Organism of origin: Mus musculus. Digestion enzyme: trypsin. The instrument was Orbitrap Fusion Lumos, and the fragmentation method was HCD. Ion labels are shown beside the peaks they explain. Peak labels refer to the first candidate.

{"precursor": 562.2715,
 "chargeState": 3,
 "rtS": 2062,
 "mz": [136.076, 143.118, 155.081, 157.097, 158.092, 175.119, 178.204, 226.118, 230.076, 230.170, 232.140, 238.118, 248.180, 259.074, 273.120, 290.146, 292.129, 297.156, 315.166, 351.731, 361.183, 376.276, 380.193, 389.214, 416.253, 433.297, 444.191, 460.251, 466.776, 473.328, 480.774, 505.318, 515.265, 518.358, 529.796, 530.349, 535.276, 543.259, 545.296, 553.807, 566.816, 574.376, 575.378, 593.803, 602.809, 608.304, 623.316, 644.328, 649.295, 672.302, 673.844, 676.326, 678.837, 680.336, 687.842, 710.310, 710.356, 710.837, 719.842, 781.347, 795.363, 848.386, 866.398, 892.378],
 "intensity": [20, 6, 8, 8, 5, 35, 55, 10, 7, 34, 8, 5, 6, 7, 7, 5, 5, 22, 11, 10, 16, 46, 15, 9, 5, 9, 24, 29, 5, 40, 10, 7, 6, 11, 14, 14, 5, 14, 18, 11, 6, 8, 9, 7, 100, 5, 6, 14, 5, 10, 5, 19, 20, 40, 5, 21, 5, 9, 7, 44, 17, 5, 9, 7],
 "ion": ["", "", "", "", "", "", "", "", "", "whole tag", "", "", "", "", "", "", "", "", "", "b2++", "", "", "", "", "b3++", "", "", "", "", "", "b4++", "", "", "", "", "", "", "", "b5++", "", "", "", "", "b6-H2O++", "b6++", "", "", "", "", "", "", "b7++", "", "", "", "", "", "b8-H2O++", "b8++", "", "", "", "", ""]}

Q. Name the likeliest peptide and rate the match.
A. [TMT6plex]-K[TMT6plex]DEEEDM[Oxidation]SLD
Certainty: very high
Runners-up: none in contention

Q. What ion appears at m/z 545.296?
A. The m/z 545.296 peak is b5++, meaning the first 5 residues (KDEEE), charge 2+.

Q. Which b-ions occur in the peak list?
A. b2, b3, b4, b5, b6, b7 and b8.